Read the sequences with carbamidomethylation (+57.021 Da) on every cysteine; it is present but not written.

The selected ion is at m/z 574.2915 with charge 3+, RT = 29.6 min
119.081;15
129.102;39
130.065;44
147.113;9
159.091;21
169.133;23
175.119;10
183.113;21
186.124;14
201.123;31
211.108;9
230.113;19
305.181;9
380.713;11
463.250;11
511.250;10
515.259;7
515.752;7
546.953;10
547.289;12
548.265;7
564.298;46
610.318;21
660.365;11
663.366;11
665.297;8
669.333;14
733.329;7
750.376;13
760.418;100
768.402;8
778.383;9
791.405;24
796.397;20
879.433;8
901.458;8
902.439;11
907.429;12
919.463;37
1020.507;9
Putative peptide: EVGKDVWM[+15.9949]PVTSASAK 90%
Molecular formula: C75H121N19O25S | Matched intensity: 50% | Backbone bonds with an ion: 6 of 15 | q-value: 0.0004 | Protein match: Titin (TTN, Q8WZ42) | Residues: 17880-17895 | Precursor neutral mass: 1719.853 Da
Fragment matches:
119.081;15 = ?
129.102;39 = y(1)-H2O
130.065;44 = ?
147.113;9 = y(1)
159.091;21 = imm(W)
169.133;23 = ?
175.119;10 = ?
183.113;21 = ?
186.124;14 = GK internal
201.123;31 = a(2)
211.108;9 = b(2)-H2O
230.113;19 = ASA internal
305.181;9 = y(3)
380.713;11 = y(8)^2
463.250;11 = y(5)
511.250;10 = b(5)-H2O
515.259;7 = ?
515.752;7 = ?
546.953;10 = ?
547.289;12 = ?
548.265;7 = ?
564.298;46 = y(6)
610.318;21 = b(6)-H2O
660.365;11 = ?
663.366;11 = y(7)
665.297;8 = ?
669.333;14 = ?
733.329;7 = ?
750.376;13 = ?
760.418;100 = y(8)
768.402;8 = ?
778.383;9 = ?
791.405;24 = ?
796.397;20 = ?
879.433;8 = ?
901.458;8 = ?
902.439;11 = ?
907.429;12 = ?
919.463;37 = ?
1020.507;9 = ?

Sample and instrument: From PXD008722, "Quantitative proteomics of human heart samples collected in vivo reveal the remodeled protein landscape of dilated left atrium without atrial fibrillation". The sample was sourced from Homo sapiens. Experimental condition: material: right atrium biopsy; clinical group: mitral valve regurgitation; fraction: 11. The enzyme used for digestion was trypsin. Instrument: Q Exactive, HCD.